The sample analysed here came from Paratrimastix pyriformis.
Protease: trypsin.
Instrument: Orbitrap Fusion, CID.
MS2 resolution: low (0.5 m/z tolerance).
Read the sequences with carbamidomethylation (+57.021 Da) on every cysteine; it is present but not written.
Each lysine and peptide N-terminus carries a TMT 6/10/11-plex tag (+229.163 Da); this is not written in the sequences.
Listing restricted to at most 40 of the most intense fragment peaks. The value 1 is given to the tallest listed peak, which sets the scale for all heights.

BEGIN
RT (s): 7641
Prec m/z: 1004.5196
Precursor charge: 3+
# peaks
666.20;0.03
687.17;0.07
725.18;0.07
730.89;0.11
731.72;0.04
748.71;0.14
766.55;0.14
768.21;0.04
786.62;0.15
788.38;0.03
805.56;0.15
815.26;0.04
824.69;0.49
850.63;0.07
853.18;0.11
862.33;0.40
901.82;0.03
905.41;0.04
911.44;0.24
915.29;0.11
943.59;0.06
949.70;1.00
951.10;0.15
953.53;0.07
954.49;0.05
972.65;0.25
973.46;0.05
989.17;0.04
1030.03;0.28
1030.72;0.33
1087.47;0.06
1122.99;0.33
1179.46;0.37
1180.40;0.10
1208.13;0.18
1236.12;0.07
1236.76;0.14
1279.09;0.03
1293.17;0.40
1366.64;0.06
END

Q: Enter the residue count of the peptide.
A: Length: 22 residues.

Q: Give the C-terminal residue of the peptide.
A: Phenylalanine, written F.

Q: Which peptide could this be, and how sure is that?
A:
* EEKKEEAPAEDDGGALGGLFDF	99%

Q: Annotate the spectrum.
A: b6++ at 730.89 | b15+++ at 748.71 | b7++ at 766.55 | y7 at 768.21 | b16+++ at 786.62 | b17+++ at 805.56 | b8++ at 815.26 | b18+++ at 824.69 | b9++ at 850.63 | b19+++ at 862.33 | b20+++ at 911.44 | b10++ at 915.29 | b21+++ at 949.70 | y10 at 953.53 | y10 M+1 at 954.49 | b11++ at 972.65 | b12++ at 1030.03 | b15++ at 1122.99 | b16++ at 1179.46 | b17++ at 1208.13 | b18++ at 1236.12 | b19++ at 1293.17

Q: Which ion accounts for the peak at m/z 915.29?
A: Ion b10++ is the peak at m/z 915.29: the first 10 residues (EEKKEEAPAE), charge 2+.